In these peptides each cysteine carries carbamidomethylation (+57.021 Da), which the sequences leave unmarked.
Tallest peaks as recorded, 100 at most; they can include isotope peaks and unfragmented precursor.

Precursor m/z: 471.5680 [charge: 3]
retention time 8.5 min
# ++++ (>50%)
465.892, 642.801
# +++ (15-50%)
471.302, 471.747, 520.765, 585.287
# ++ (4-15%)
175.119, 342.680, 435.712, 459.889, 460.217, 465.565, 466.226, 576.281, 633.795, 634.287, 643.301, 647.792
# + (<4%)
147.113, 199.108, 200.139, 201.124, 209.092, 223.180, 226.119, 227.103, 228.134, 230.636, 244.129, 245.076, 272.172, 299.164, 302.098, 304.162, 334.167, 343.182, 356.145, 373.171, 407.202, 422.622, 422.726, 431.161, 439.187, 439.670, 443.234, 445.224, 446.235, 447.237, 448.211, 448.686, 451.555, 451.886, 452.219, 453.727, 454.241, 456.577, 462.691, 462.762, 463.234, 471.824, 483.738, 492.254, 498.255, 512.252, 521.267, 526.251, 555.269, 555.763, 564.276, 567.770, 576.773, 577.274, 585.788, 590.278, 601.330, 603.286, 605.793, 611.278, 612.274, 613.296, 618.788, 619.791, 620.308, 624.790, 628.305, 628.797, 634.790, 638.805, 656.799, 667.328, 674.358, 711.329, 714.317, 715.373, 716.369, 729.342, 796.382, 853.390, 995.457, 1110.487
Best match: KDEGLGESHRER
Conf.: very strong, 99%
Modifications: none
Elemental formula: C56H93N21O22
Calculated mass: 1411.6804 Da
Backbone bonds with an ion: 11 of 11
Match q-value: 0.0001
Source protein: Acetyl-CoA carboxylase ACC1 (ACC1, S8FE00)
Protein's organism: Toxoplasma gondii
Assignments: 175.119 y1 +R, 304.162 y2 +E, 230.636 y3^2 +R, 299.164 y4^2 +H, 342.680 y5^2 +S, 407.202 y6^2 +E, 435.712 y7^2 +G, 492.254 y8^2 +L, 520.765 y9^2 +G, 585.287 y10^2 +E, 642.801 y11^2 +D, 244.129 b2 +KD, 373.171 b3 +E, 729.342 b7, 555.269 b10^2 +SHR, 619.791 b11^2 +E, 443.234 y3-NH3, 667.328 y5-NH3, 334.167 y5-NH3^2, 853.390 y7-NH3, 483.738 y8-NH3^2, 512.252 y9-NH3^2, 576.281 y10-H2O^2, 576.773 y10-NH3^2, 633.795 y11-H2O^2, 634.287 y11-NH3^2, 226.119 b2-H2O, 227.103 b2-NH3, 356.145 b3-NH3, 526.251 b5-NH3, 711.329 b7-H2O, 611.278 b11-NH3^2, 465.565 parent-H2O^3, 465.892 parent-NH3^3, 228.134 internal GLG, 245.076 internal DE, 302.098 internal DEG, 343.182 y5^2 isotope, 466.226 parent-NH3^3 isotope, 521.267 y9^2 isotope, 577.274 y10-NH3^2 isotope, 585.788 y10^2 isotope, 634.790 y11-NH3^2 isotope, 643.301 y11^2 isotope

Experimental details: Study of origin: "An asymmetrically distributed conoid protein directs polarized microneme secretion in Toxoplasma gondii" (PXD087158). Sample species: Toxoplasma gondii ME49. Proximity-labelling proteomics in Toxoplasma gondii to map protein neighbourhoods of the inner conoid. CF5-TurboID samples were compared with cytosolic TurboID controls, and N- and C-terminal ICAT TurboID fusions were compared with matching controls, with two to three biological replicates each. Protease used: trypsin.